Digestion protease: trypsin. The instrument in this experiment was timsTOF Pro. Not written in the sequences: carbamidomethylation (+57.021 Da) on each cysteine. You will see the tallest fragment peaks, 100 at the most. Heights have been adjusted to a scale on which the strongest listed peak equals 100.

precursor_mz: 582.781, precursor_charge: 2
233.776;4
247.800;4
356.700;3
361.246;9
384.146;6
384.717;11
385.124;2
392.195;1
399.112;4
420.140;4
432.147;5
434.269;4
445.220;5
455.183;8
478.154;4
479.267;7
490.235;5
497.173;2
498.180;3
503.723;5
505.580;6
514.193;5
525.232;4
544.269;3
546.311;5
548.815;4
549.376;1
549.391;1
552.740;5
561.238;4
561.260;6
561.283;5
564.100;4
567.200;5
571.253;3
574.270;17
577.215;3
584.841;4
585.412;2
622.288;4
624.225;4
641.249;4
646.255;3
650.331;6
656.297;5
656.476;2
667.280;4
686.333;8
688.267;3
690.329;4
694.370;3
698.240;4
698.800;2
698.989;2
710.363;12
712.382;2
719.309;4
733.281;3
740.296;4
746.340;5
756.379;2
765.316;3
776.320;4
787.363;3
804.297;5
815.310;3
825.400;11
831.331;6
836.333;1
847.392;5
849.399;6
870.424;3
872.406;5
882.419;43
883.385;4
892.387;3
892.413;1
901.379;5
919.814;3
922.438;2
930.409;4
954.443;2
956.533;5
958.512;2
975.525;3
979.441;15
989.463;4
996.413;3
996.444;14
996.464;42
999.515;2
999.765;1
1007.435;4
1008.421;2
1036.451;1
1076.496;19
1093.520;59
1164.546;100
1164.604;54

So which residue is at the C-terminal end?
Lysine (K)

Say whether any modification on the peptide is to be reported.
Modifications to report: none.

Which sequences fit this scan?
APNGDEGYLTK
ID confidence: almost certain, 99%
Other candidates: none close

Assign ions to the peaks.
y3 (361.246) | b5 (455.183) | b6-NH3 (567.200) | precursor-NH3++ (574.270) | b7-NH3 (624.225) | b7 (641.249) | y6 (710.363) | y7 (825.400) | y8 (882.419) | y9-NH3 (979.441) | y9 (996.464) | y10-NH3 (1076.496) | y10 (1093.520) | precursor (1164.546)

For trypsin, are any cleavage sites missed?
No, none.

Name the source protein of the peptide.
Ribonuclease 3 (rnc, A0A1M6Q2R7), residues 81 to 91.

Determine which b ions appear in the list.
b5 and b7.

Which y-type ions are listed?
y3, y6, y7, y8, y9 and y10.